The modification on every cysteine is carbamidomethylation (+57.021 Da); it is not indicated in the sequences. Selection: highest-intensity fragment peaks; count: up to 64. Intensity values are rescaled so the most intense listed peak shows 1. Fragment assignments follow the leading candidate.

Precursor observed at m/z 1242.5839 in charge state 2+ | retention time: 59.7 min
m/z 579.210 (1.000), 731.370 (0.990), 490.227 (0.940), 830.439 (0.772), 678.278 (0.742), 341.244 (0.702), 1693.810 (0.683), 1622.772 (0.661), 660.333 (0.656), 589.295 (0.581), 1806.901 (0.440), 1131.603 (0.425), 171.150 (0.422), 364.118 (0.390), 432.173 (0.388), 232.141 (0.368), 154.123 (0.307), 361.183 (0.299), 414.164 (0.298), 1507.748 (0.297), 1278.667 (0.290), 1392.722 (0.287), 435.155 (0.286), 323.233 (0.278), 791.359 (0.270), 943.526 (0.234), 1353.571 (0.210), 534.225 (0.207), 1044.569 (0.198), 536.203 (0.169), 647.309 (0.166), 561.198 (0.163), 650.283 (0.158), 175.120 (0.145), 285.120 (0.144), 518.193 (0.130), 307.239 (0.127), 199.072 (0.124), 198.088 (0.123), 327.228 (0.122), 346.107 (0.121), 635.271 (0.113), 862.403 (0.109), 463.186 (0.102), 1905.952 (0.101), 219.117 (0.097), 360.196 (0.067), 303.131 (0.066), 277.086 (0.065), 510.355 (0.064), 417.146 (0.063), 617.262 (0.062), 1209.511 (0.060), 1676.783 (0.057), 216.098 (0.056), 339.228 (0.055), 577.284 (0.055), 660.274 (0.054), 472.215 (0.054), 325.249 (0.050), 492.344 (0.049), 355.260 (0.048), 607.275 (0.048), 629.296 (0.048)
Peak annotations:
175.120,y1+
232.141,y2+
361.183,y3+
490.227,y4+
589.295,y5+
660.333,y6+
731.370,y7+
830.439,y8+
943.526,y9+
1044.569,y10+
1131.603,y11+
1278.667,y12+
1392.722,y13+
1507.748,y14+
1622.772,y15+
1693.810,y16+
1806.901,y17+
1905.952,y18+
216.098,b2+
303.131,b3+
432.173,b4+
579.210,b5+
678.278,b6+
791.359,b7+
862.403,b8+
1353.571,b12+
472.215,y4-H2O+
1676.783,y16-NH3+
198.088,b2-H2O+
285.120,b3-H2O+
414.164,b4-H2O+
561.198,b5-H2O+
660.274,b6-H2O+
650.283,a6+
277.086,internal EM[Oxidation]
346.107,internal SEM[Oxidation]-H2O
360.196,internal M[Oxidation]VL
364.118,internal SEM[Oxidation]
435.155,internal ASEM[Oxidation]
463.186,internal SEM[Oxidation]V
Candidate peptides:
- [Carbamyl]-TASEM[Oxidation]VLADDNFSTIVAAVEEGR, 90%
Mods: carbamylation on the N-terminus and oxidation on M5; Molecular formula: C103H166N28O41S; Monoisotopic mass: 2483.1486 Da; Bond coverage: 21 of 22; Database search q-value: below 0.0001; Neutral mass: 2483.153 Da; Order not fixed by the main ion series: T1-A2

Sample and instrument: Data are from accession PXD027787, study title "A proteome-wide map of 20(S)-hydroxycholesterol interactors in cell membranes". The sample comes from Mus musculus. Recorded for this sample: strain: NIH3T3; material: cell lysate; extract: biotinylated 20(S)-hydroxycholesterol probe pulldown. Proteins were digested with trypsin. Fragmentation used: HCD.